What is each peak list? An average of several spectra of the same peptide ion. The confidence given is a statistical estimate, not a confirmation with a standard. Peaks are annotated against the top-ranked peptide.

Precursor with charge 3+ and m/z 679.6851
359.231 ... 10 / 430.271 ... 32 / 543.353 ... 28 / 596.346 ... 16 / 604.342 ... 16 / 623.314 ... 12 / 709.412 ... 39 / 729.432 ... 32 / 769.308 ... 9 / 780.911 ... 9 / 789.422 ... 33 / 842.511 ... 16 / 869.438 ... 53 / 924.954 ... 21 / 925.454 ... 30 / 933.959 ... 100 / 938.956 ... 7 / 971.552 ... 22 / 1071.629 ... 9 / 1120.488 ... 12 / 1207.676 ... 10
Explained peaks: 933.959: y15 2+, 869.438: y14 2+, 709.412: y12 2+, 789.422: y13 2+, 729.432: y6, 430.271: y4, 925.454: y15-H2O 2+ M+1, 543.353: y5, 971.552: y8, 924.954: y15-H2O 2+, 604.342: y10 2+, 842.511: y7, 1207.676: y10, 359.231: y3, 780.911: y13-NH3 2+
Putative peptide: AVEC[Carbamidomethyl]C[Carbamidomethyl]PLHVELWLALAR
Probability: 99%
Modified residues: carbamidomethylation on C4 and carbamidomethylation on C5
Elemental formula: C91H145N25O24S2
Theoretical neutral mass: 2036.0336 Da
Explained intensity: 87%
Order not shown by the fragments: A1-V2, P6-L7, H8-V9, L15-R17

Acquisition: The sample under study is from Zea mays. Peptides were fragmented with CID.